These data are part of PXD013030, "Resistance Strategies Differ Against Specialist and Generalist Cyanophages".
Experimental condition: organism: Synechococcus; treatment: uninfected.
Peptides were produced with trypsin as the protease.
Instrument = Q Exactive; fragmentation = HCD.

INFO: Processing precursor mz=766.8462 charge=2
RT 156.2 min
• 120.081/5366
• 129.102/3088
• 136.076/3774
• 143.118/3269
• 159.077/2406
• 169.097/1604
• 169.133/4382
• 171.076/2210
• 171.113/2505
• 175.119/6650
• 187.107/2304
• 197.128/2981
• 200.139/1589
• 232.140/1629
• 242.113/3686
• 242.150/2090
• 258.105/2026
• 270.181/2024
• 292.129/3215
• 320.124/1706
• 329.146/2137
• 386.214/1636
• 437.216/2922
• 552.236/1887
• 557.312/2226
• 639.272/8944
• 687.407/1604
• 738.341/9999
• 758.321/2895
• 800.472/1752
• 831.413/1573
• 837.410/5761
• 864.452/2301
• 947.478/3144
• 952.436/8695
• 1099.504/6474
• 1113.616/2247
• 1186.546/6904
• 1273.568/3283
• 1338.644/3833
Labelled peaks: 738.341 is y6, 639.272 is y5, 952.436 is y8, 1186.546 is y10, 175.119 is y1, 1099.504 is y9, 837.410 is y7, 120.081 is immonium F, 242.113 is b3-18, 1273.568 is y11, 437.216 is y3, 159.077 is b2, 187.107 is int VS, 329.146 is b4-18, 552.236 is y4, 169.097 is int VS-18
Putative peptide: ASTSSFDVVSDFDR, very strong, 99%
Modifications: none
Calculated monoisotopic mass: 1531.6791 Da
Backbone bonds with an ion: 11 of 13
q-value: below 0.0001
Measured neutral mass: 1531.678 Da